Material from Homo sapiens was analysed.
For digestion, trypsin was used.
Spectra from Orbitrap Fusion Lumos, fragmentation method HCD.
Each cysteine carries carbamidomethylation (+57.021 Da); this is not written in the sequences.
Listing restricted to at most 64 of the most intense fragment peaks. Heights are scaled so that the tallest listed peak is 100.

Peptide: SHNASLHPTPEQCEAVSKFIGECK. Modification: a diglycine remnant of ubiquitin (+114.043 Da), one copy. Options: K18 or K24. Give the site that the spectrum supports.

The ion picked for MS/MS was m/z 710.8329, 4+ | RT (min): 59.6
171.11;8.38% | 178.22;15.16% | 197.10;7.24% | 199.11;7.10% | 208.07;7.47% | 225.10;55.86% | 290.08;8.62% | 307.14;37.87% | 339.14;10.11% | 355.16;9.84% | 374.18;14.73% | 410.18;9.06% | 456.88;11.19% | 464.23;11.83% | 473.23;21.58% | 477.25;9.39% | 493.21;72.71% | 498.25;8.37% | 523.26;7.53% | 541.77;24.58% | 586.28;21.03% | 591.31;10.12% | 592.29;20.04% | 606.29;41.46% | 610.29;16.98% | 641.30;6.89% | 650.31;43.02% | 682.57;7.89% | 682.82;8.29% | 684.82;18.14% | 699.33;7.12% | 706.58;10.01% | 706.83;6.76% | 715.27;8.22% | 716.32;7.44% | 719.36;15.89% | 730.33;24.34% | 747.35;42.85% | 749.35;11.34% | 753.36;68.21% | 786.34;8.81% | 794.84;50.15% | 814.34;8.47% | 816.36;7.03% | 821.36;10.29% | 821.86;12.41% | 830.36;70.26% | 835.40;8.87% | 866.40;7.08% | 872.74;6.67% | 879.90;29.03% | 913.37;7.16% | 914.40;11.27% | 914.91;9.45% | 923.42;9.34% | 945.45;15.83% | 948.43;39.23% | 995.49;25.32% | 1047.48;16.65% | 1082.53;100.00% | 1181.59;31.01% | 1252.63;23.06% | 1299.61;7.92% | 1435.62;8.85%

What is seen for y4 at 493.21, y5 at 606.29 and y6 at 753.36 fits K18 and does not fit K24. SHNASLHPTPEQCEAVSK[GG]FIGECK, modified at K18.

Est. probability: 99%
Peak assignments:
int AV	171.11
a2	197.10
int PT	199.11
b2	225.10
int CE	290.08
y2	307.14
b3	339.14
int PEQ	355.16
b7(2+)	374.18
b4	410.18
b9-H2O(2+)	464.23
b9(2+)	473.23
int SK[GG]F	477.25
y4	493.21
y7(2+)	498.25
y8(2+)	541.77
b11(2+)	586.28
y9(2+)	591.31
b6-H2O	592.29
y5	606.29
b6	610.29
b12-H2O(2+)	641.30
b12(2+)	650.31
p-NH3(4+)	706.58
p-NH3(4+) 13C	706.83
int PEQCEA	715.27
a7	719.36
b13(2+)	730.33
b7	747.35
y6	753.36
b14-NH3(2+)	786.34
b14(2+)	794.84
b15-H2O(2+)	821.36
b15-NH3(2+)	821.86
b15(2+)	830.36
y13(2+)	835.40
y22(3+)	872.74
b16(2+)	879.90
b17-H2O(2+)	914.40
b17(2+)	923.42
b9	945.45
y15(2+)	948.43
y7	995.49
y17(2+)	1047.48
y8	1082.53
y9	1181.59
y10	1252.63
b12	1299.61